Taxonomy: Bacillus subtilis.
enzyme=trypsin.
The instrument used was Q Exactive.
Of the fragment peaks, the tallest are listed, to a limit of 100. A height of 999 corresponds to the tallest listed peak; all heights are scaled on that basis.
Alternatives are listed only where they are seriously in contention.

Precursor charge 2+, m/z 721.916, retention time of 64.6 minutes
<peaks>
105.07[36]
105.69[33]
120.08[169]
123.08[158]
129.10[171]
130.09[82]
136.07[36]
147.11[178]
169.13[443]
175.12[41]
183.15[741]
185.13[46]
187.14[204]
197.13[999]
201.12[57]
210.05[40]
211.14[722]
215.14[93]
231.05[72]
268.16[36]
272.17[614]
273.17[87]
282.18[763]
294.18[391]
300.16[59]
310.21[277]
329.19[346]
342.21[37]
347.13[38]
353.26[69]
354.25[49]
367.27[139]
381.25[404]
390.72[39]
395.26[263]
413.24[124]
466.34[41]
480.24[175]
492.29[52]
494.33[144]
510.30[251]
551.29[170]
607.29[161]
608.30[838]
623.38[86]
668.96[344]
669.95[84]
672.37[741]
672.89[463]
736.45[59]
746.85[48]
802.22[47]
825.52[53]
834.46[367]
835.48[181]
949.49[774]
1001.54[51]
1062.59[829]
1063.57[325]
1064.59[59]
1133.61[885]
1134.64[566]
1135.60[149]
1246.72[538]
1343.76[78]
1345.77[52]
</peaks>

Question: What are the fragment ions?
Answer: 120.08 is Imm-F; 129.10 is y1-H2O; 130.09 is y1-NH3; 147.11 is y1; 169.13 is a2; 183.15 is int. PL-CO; 185.13 is int. LA; 197.13 is b2; 211.14 is int. PL; 282.18 is int. PLA; 294.18 is y2; 300.16 is int. ALD; 310.21 is b3; 353.26 is a4; 381.25 is b4; 413.24 is int. LALD; 466.34 is a5; 480.24 is y4; 494.33 is b5; 551.29 is y5; 608.30 is y6; 623.38 is int. PLALDL; 672.37 is y13^2; 834.46 is y8; 949.49 is y9; 1062.59 is y10; 1133.61 is y11; 1246.72 is y12; 1343.76 is y13

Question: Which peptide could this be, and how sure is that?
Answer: VPLALDLLGAGEFK
Confidence in the match: 99%

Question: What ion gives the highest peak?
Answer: m/z 197.13 is due to b2, that is, the first 2 residues (VP), charge 1+.

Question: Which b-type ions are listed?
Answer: b2, b3, b4 and b5.

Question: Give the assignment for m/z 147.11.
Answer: The peak at m/z 147.11 is the ion y1, which here means the last residue (K), charge 1+.

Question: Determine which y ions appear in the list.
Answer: y1, y2, y4, y5, y6, y8, y9, y10, y11, y12 and y13.